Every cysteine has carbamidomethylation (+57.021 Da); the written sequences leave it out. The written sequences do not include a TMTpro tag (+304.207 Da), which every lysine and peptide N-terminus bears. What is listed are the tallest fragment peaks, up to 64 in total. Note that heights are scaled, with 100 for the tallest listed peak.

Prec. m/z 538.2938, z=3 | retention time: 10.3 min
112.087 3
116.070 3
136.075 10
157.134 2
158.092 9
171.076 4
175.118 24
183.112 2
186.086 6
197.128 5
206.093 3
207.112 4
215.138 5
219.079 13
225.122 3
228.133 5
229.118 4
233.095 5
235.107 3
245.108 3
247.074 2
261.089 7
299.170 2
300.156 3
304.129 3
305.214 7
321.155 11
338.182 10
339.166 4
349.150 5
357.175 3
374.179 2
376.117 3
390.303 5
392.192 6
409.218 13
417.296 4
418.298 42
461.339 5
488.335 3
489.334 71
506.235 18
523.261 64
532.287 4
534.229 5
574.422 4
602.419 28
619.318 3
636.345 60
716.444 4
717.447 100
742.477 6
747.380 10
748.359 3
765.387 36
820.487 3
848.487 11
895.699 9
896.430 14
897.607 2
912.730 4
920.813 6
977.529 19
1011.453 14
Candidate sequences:
- LALDMEINAYR (99%)
Modifications: only the fixed ones
Intensity explained: 90%
Bond coverage: 10 of 10
Species: Homo sapiens
Order not fixed by the main ion series: none
Identified fragments: R-NH3 immonium 112.087, Y immonium 136.075, y_1-NH3 158.092, y_1 175.118, int(NA) 186.086, int(AY-CO) 207.112, int(DM-CO) 219.079, int(IN) 228.133, int(LD) 229.118, int(ME-CO) 233.095, int(AY) 235.107, int(DM) 247.074, int(ME) 261.089, int(INA) 299.170, int(ALD) 300.156, whole tag 305.214, y_2-NH3 321.155, y_2 338.182, int(EIN-H2O) 339.166, int(NAY) 349.150, int(EIN) 357.175, int(DME) 376.117, a_1 390.303, y_3-NH3 392.192, y_3 409.218, b_1 418.298, a_2 461.339, b_2 489.334, y_8(2+) 506.235, y_4 523.261, parent-H2O(3+) 532.287, a_3 574.422, b_3 602.419, y_5-NH3 619.318, y_5 636.345, b_4 717.447, y_6-H2O 747.380, y_6-NH3 748.359, y_6 765.387, a_5 820.487, b_5 848.487, y_7 896.430, b_6 977.529, y_8 1011.453

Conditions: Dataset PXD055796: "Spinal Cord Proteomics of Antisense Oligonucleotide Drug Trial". Organism of origin: Homo sapiens. The sample: run type: fraction series; material: spinal cord tissue; extract: high-pH reversed-phase peptide fraction; fraction: 86. Digestion protease: trypsin. Data were collected with HCD fragmentation on Orbitrap Astral.